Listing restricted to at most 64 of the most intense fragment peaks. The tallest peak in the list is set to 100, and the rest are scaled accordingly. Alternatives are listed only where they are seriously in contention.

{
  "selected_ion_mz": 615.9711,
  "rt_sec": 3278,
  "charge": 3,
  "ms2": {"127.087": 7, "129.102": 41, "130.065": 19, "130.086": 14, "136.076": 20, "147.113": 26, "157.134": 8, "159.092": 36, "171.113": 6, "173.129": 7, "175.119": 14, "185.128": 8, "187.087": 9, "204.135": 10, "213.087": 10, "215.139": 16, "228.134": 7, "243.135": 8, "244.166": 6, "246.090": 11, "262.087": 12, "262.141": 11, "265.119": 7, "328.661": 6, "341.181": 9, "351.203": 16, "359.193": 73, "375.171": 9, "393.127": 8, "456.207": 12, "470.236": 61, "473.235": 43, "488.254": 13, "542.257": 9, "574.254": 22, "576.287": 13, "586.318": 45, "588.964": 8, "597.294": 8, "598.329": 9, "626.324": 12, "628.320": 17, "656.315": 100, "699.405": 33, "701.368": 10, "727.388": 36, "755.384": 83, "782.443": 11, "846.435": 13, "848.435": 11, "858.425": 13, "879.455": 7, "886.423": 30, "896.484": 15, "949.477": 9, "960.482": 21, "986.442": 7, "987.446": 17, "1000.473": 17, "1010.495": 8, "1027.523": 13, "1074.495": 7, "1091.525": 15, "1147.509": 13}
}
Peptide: RSPEWVMNM(+15.99)IINPDK (confidence 99%)
Modified residues: oxidation on M9
Calculated monoisotopic mass: 1844.8913 Da
Precursor mass error: +0.1 ppm
Share of listed intensity explained: 76%
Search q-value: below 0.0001
Source protein: Cytochrome c, mono-and diheme variants (SAMN05192540_0922, A0A1H4KGI1)
Position in protein: 105-119
Order taken from the database: R1-E4
Peak assignments: 129.102 y1-H2O; 130.086 y1-NH3; 147.113 y1; 159.092 Imm-W; 213.087 internal-PD; 228.134 internal-IN; 246.090 internal-MN; 262.087 internal-NM(+15.99); 262.141 y2; 328.661 b5++; 341.181 y3-H2O; 359.193 y3; 375.171 internal-NM(+15.99)I; 393.127 internal-MNM(+15.99); 456.207 y4-NH3; 470.236 b4; 473.235 y4; 488.254 internal-NM(+15.99)II; 574.254 b9++; 586.318 y5; 628.320 a5; 656.315 b5; 699.405 y6; 727.388 a6; 755.384 b6; 782.443 y7-CH4SO; 846.435 y7; 858.425 a7; 886.423 b7; 896.484 y8-CH4SO; 960.482 y8; 1000.473 b8; 1027.523 y9-CH4SO; 1074.495 y9-NH3; 1091.525 y9; 1147.509 b9

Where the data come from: The analysed material came from Maribacter sp. MAR_2009_72. Sample conditions: strain: MAR_2009_72 (DSM 29384); material: cells; medium: HaHa_100V with 0.3 g/L casamino acids; treatment: galactose; dose: 2 g/L; time: harvest at OD600 0.25. Digestion was done with trypsin. Instrument: Q Exactive HF; fragmentation: HCD.